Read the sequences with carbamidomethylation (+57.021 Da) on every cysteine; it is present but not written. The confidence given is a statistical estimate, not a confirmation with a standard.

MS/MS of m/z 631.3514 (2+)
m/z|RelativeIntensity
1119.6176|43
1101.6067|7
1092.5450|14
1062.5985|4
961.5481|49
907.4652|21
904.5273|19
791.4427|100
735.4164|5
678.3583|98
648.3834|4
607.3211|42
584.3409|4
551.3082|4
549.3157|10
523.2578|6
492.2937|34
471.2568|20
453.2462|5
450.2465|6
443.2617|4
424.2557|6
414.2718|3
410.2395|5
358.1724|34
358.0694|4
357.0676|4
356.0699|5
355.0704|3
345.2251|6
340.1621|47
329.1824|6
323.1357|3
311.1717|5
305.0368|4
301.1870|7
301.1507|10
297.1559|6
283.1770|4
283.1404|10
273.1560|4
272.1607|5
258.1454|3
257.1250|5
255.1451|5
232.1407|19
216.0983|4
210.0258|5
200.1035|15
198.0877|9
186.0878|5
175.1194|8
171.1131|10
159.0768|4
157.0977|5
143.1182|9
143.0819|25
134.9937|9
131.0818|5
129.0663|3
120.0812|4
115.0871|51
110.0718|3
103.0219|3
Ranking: {"[Carbamyl]-VGTGLLADFLGR": "99%"}
Modifications: carbamylation on the N-terminus | Source protein: Transcription factor Gibbin (AHDC1, Q5TGY3) | Residues: 1483-1494 | Species: Homo sapiens | Order taken from the database: none
Peak labels:
* 175.12 = y1+ +R
* 232.14 = y2+ +G
* 345.23 = y3+ +L
* 492.29 = y4+ +F
* 607.32 = y5+ +D
* 678.36 = y6+ +A
* 791.44 = y7+ +L
* 904.53 = y8+ +L
* 961.55 = y9+ +G
* 1062.60 = y10+ +T
* 1119.62 = y11+ +G
* 143.08 = b1+ +[Carbamyl]-V
* 200.10 = b2+ +G
* 301.15 = b3+ +T
* 358.17 = b4+ +G
* 471.26 = b5+ +L
* 584.34 = b6+ +L
* 1101.61 = y11-H2O+
* 551.31 = y11-H2O++
* 283.14 = b3-H2O+
* 340.16 = b4-H2O+
* 453.25 = b5-H2O+
* 115.09 = a1+
* 273.16 = a3+
* 443.26 = a5+
* 131.08 = int GT-CO
* 143.12 = int GL-CO
* 159.08 = int GT
* 171.11 = int GL
* 198.09 = int GTG-H2O
* 216.10 = int GTG
* 272.16 = int TGL
* 329.18 = int GTGL
* 120.08 = immonium F

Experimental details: Sample source (organism): Homo sapiens. The sample: strain: U2OS; material: cells; method: Q Exactive HF; fraction: F3. Digestion enzyme: trypsin. Frag. method: HCD.